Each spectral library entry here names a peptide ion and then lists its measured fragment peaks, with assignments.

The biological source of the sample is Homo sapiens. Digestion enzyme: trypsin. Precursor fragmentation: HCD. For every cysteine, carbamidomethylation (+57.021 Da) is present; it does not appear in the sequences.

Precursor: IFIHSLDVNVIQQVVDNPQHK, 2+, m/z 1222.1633
110.072	90	H immonium
120.081	6	F immonium
156.077	8	?
223.155	11	internal-IH-CO
225.099	17	internal-HS
226.119	8	internal-PQ
233.165	14	a2
251.151	13	internal-IH
261.160	35	b2
266.162	18	y2-H2O
284.172	47	y2
320.172	6	internal-IHS-H2O
338.183	13	internal-IHS
363.178	9	internal-PQH
374.244	6	b3
398.220	6	internal-FIH
412.231	5	y3
426.215	8	?
453.210	22	internal-HSLD
466.284	5	?
477.221	5	internal-NPQH
483.309	36	a4
485.252	5	internal-FIHS
491.274	10	y4-H2O
509.284	93	y4
511.303	50	b4
552.279	10	?
566.292	8	?
570.341	10	a5
580.325	24	b5-H2O
598.336	53	b5
605.315	9	?
606.298	10	y5-NH3
623.326	100	y5
666.318	7	?
683.425	6	a6
693.409	28	b6-H2O
711.420	19	b6
738.353	42	y6
753.711	7	?
754.047	7	?
765.389	11	?
808.438	9	b7-H2O
812.431	7	?
826.446	69	b7
837.422	41	y7
878.474	13	?
897.520	10	a8
907.504	7	b8-H2O
925.515	46	b8
936.491	27	y8
967.008	7	y17(2+)
1026.540	9	y18-H2O(2+)
1027.032	19	y18-NH3(2+)
1035.540	47	y18(2+)
1039.558	41	b9
1047.521	14	y9-NH3
1064.548	20	y9
1083.577	7	y19-NH3(2+)
1092.084	13	y19(2+)
1092.583	19	y19(2+) iso1
1110.631	9	a10
1120.620	6	b10-H2O
1130.067	10	?
1130.567	16	?
1138.627	56	b10
1149.608	7	?
1157.582	7	?
1158.118	6	?
1158.603	8	?
1166.119	9	?
1173.583	9	?
1175.583	25	y10-NH3
1192.608	33	y10
1204.647	6	?
1213.152	18	precursor-H2O(2+)
1213.653	47	precursor-NH3(2+)
1233.665	6	?
1251.712	38	b11
1287.672	7	y11-H2O
1288.675	8	y11-NH3
1305.693	54	y11
1379.777	17	b12
1404.759	21	y12
1447.748	5	?
1501.783	11	y13-NH3
1507.826	15	b13
1518.805	50	y13
1561.808	5	?
1600.859	5	y14-NH3
1606.896	16	b14
1617.874	31	y14
1705.967	10	b15
1715.884	6	y15-NH3
1732.899	30	y15
1820.996	14	b16
1821.997	17	b16 iso1
1845.986	16	y16
1915.984	6	y17-NH3
1933.017	22	y17
Reliability: 99%

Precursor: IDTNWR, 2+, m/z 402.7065
125.108	3	?
129.103	2	?
142.124	13	?
152.108	6	?
156.103	1	?
157.098	4	?
157.134	3	?
169.135	4	?
175.120	11	y1
183.114	21	?
187.146	25	?
197.130	2	?
201.125	24	a2
211.145	3	?
215.141	13	?
217.084	2	internal-DT
219.151	2	?
229.120	28	b2
232.142	1	?
239.163	8	?
271.142	1	?
271.179	2	?
288.205	5	?
295.105	1	?
312.158	3	b3-H2O
330.168	1	b3
330.913	1	?
330.998	1	?
344.175	2	y2-NH3
361.201	10	y2
379.211	2	?
387.274	3	?
436.233	8	?
474.307	20	?
475.245	10	y3
532.269	2	?
533.253	3	?
550.278	21	?
558.284	1	y4-H2O
559.270	3	y4-NH3
560.305	3	?
571.321	1	?
576.293	100	y4
589.335	61	?
649.350	5	?
672.376	1	?
673.309	37	y5-H2O
689.344	1	?
690.384	27	?
691.317	83	y5
700.366	8	?
706.368	15	?
Reliability: 99%

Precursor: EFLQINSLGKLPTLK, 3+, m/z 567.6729
120.082	46	F immonium
129.067	7	?
129.103	28	y1-H2O
130.087	18	y1-NH3
131.119	11	?
147.114	21	y1
173.130	10	?
174.089	6	internal-NS-CO
181.098	10	internal-PT-H2O
183.114	4	?
184.073	6	internal-NS-H2O
186.093	23	?
186.125	9	internal-GK
196.146	14	?
197.130	19	?
199.109	5	internal-PT
202.084	12	internal-NS
204.104	7	?
208.098	6	?
211.109	5	?
214.157	15	internal-LQ-CO
224.141	8	?
225.125	17	?
228.136	14	internal-IN
231.114	67	?
233.167	5	?
242.152	45	internal-LQ
242.187	7	y2-H2O
249.125	55	a2
259.110	15	b2-H2O
260.199	20	y2
270.147	4	?
277.120	12	b2
280.130	4	?
281.199	5	?
294.183	14	internal-LPT-H2O
297.158	17	internal-INS-H2O
298.139	5	?
299.209	5	internal-LGK
312.194	10	internal-LPT
315.168	20	internal-INS
330.205	5	?
338.183	5	?
339.168	9	?
343.237	4	y3-H2O
344.199	12	?
361.247	9	y3
371.232	13	?
372.194	29	b3-H2O
378.755	4	y7(2+)
383.229	4	?
389.221	7	internal-FLQ
408.190	32	?
412.294	5	internal-LGKL
425.217	7	?
425.279	5	internal-LPTL
426.201	13	?
435.299	5	y8(2+)
440.291	33	y4-H2O
458.301	100	y4
478.814	11	y9(2+)
479.308	7	?
481.316	5	?
493.281	4	?
494.264	4	?
497.312	7	?
499.327	7	?
500.259	4	b4-H2O
520.293	4	?
521.277	10	?
526.830	4	y10-H2O(2+)
527.324	8	y10-NH3(2+)
535.836	16	y10(2+)
539.286	4	?
553.376	13	y5-H2O
571.389	33	y5
583.367	4	y11-H2O(2+)
592.382	23	y11(2+)
595.362	6	?
596.341	6	?
610.397	15	?
613.371	13	?
638.892	5	?
647.403	10	y12-H2O(2+)
647.896	21	y12-NH3(2+)
699.481	11	y6
708.448	5	?
726.455	8	?
738.494	11	y7-H2O
756.503	86	y7
810.516	4	?
818.493	4	?
819.479	7	?
837.491	8	?
869.588	23	y8
924.558	5	?
956.620	24	y9
1053.641	5	y10-NH3
1070.665	21	y10
1183.744	6	y11
Reliability: 99%